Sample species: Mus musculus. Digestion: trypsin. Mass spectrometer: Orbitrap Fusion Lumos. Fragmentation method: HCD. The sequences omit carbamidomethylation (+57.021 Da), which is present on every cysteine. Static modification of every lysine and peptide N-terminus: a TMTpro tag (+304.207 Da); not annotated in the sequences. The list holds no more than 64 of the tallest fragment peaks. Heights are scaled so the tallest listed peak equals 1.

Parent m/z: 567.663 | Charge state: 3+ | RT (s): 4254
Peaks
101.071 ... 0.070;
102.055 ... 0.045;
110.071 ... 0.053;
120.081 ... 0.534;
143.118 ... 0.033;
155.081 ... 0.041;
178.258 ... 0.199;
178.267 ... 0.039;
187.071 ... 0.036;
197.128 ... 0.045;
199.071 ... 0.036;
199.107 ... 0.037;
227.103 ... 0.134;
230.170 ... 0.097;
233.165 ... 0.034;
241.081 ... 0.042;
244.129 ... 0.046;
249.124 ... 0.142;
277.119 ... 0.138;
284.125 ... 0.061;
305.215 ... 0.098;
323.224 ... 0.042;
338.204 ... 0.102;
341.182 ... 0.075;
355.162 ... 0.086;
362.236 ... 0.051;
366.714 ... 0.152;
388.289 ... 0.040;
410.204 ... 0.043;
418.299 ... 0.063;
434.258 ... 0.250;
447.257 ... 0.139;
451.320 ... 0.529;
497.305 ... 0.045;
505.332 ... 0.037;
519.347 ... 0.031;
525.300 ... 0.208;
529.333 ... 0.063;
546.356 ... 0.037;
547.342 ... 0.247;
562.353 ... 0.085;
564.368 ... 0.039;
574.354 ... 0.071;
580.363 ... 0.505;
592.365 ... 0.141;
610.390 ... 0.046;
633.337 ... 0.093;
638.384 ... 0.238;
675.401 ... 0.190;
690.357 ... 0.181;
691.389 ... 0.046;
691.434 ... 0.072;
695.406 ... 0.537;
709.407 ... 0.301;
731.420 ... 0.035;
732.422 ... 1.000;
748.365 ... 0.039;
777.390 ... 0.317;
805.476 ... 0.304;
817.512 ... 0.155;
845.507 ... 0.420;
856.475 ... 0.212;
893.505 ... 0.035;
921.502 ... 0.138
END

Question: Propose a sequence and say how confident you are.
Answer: EIQGLFEEK
Match confidence: 0.99

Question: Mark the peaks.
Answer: 732.422 b4, 120.081 imm. F, 451.320 y1, 580.363 y2, 845.507 b5, 709.407 y3, 434.258 b1, 547.342 b2, 856.475 y4, 675.401 b3, 817.512 a5, 249.124 internal FE-CO, 277.119 internal FE, 305.215 whole tag, 562.353 y2-H2O, 101.071 imm. Q, 529.333 b2-H2O, 691.389 y3-H2O, 102.055 imm. E, 519.347 a2

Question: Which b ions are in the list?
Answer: b1, b2, b3, b4 and b5.

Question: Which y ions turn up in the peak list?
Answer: y1, y2, y3 and y4.